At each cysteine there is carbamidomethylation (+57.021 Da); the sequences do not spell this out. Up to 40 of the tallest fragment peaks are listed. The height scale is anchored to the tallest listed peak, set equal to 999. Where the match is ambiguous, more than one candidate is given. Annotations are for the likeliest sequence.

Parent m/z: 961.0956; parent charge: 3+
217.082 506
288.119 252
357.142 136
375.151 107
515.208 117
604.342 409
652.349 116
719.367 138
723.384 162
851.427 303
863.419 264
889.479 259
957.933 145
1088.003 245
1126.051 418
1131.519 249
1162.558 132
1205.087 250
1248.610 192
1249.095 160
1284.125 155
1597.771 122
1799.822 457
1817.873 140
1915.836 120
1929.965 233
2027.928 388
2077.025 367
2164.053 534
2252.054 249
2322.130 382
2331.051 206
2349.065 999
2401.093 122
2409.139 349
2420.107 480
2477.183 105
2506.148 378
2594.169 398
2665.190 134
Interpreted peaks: 604.34 is y6 | 719.37 is y7 +D | 889.48 is y9 +GI | 1799.82 is y16 | 957.93 is y17^2 +D | 2027.93 is y18 +L | 1088.00 is y19^2 +F | 1131.52 is y20^2 +S | 2349.07 is y21 +S | 2420.11 is y22 +A | 2594.17 is y24 +SS | 2665.19 is y25 +A | 217.08 is b2 +TD | 288.12 is b3 +A | 375.15 is b4 +S | 851.43 is y16-H3PO4^2 | 1929.97 is y18-H3PO4 | 2077.03 is y19-H3PO4 | 2164.05 is y20-H3PO4 | 2331.05 is y21-H2O | 1126.05 is y21-H3PO4^2 | 2322.13 is y22-H3PO4 | 2409.14 is y23-H3PO4 | 1205.09 is y23-H3PO4^2 | 1248.61 is y24-H3PO4^2 | 1284.13 is y25-H3PO4^2 | 357.14 is b4-H2O | 515.21 is b6-H2O
Shortlist:
- TDASSASSFLDS[Phospho]DELERTGIDLGTTGR: tentative, 60%
- TDASSASSFLDSDELERT[Phospho]GIDLGTTGR: speculative, 35%
From protein: RNA-binding protein 39 (RBM39, Q14498); Measured neutral mass: 2880.265 Da

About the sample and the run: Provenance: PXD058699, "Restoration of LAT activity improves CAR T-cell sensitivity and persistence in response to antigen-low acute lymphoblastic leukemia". Sample source (organism): Homo sapiens. The peptides result from digestion with trypsin. Note that the instrument was Q Exactive HF-X. Processing: isotope clusters collapsed and converted to charge 1; other peaks left as measured.